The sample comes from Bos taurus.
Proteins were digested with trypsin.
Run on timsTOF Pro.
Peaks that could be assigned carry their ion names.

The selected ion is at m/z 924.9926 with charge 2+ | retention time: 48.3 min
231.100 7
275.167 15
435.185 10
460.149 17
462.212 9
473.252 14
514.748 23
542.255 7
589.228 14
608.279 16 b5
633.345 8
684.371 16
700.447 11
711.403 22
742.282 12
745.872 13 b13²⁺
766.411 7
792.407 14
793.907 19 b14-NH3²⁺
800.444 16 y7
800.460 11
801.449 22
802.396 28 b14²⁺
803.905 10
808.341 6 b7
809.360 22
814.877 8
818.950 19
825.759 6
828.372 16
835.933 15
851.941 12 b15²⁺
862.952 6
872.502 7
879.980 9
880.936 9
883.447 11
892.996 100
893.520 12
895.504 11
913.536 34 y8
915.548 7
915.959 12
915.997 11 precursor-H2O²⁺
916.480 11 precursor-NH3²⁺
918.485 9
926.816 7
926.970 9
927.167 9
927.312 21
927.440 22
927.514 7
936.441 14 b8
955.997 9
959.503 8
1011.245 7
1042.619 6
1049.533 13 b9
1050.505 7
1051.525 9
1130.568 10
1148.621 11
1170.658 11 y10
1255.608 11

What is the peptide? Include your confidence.
M[Oxidation]IAEFAEKLPNTELVK
ID confidence: 0.99

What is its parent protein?
Ovarian and testicular apolipoprotein N (ApoN, Q68RU0), residues 172 to 187.

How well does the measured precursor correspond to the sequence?
Against the calculated m/z of 924.9924, the error is +0.2 ppm.

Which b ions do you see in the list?
b5, b7, b8, b9, b13, b14 and b15.